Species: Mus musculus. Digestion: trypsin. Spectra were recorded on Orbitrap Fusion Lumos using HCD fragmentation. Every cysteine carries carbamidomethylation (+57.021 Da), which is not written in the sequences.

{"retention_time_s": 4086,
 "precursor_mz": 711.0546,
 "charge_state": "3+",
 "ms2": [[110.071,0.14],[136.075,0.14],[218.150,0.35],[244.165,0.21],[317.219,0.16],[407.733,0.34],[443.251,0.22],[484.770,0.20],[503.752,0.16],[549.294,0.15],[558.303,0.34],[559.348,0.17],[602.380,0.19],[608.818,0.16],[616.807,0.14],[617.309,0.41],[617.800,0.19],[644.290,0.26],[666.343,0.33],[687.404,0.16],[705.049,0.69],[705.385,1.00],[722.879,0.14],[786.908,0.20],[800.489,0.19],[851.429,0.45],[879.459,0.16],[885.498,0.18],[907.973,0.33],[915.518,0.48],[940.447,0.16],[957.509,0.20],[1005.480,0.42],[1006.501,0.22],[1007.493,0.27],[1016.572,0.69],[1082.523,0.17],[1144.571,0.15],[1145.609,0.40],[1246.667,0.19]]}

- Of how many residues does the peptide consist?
  19 residues.

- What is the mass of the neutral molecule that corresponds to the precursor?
  2130.142 Da, found by subtracting 1.00728 from the m/z and multiplying the difference by 3.

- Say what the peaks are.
  - p-NH3³⁺, 705.385
- y9, 1016.572
- p-H2O³⁺, 705.049
- y8, 915.518
- b15²⁺, 851.429
- y10, 1145.609
- y2, 218.150
- b10²⁺, 558.303
- b7²⁺, 407.733
- b16²⁺, 907.973
- b12²⁺, 666.343
- b8²⁺, 443.251
- b9-H2O²⁺, 484.770
- b14²⁺, 786.908
- b17²⁺, 957.509
- b5, 602.380
- y11, 1246.667
- y7, 800.489
- b8, 885.498
- y5, 559.348
- b11²⁺, 608.818
- y6, 687.404
- y3, 317.219
- b10-H2O²⁺, 549.294
- b13²⁺, 722.879

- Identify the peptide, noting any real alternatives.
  {"LRGKFPDATETDLQELVAK": "firm"}

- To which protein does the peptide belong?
  Vitamin D-binding protein (GC, Q3MHN5, Bos taurus), residues 425 to 443.

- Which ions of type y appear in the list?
  y2, y3, y5, y6, y7, y8, y9, y10 and y11.